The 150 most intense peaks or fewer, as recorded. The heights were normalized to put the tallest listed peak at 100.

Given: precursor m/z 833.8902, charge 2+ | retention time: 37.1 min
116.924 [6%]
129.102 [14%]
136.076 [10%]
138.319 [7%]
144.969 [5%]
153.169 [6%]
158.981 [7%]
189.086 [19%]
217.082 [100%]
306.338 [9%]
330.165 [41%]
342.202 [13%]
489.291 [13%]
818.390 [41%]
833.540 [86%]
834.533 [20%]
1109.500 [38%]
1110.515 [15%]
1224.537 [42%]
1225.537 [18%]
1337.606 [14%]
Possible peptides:
#1 SEILDYQDGEEAGIK 0.90
PTMs: none
Chemical formula: C71H111N17O29
Error: -4.5 ppm
Share of listed intensity explained: 64%
Backbone bonds with an ion: 5 of 14
Protein: Peptide chain release factor 2 (prfB, P55999)
Protein positions: 162-176
Species: Helicobacter pylori
Interpreted peaks: y1-H2O at 129.102; immonium Y at 136.076; a2 at 189.086; b2 at 217.082; b3 at 330.165; int(ILD) at 342.202; y8 at 818.390; y10 at 1109.500; y11 at 1224.537; y11 isotope at 1225.537

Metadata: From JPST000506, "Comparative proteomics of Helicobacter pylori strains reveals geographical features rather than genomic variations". Experimental condition: organism: Helicobacter pylori. The peptides come from proteins digested with trypsin.